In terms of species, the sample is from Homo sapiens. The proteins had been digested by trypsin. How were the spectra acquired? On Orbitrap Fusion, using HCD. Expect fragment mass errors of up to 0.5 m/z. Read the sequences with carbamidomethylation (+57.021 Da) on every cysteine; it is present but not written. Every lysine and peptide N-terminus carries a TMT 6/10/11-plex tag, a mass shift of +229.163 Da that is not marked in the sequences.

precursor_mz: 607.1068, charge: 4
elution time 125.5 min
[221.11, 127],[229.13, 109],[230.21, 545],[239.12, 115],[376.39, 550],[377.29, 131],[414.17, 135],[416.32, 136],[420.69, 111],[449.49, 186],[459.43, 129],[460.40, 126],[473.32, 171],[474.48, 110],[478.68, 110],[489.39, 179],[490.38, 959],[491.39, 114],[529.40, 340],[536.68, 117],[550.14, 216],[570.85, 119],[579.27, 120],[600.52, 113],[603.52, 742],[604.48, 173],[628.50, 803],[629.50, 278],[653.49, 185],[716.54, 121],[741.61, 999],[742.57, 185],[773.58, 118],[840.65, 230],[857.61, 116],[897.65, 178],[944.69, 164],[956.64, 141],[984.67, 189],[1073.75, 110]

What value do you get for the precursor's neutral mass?
M = (m/z − 1.00728) × 4 = 2424.398 Da.

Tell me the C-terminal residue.
Lysine [K].

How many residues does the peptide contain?
The peptide has 20 residues.

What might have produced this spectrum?
ADLVIVGAEGVVENGGIINK (99%)

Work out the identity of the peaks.
376.39 y1, 377.29 y1 13C, 416.32 b2, 449.49 b7^2, 490.38 y2, 491.39 y2 13C, 529.40 b3, 600.52 a4, 603.52 y3, 604.48 y3 13C, 628.50 b4, 629.50 b4 13C, 716.54 y4, 741.61 b5 or b13^2, 773.58 y5, 840.65 b6, 897.65 b7, 944.69 y7, 1073.75 y8

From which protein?
Translation initiation factor eIF2B subunit alpha (EIF2B1, Q14232), residues 190 to 209.

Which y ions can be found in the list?
y1, y2, y3, y4, y5, y7 and y8.

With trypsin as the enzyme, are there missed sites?
None present.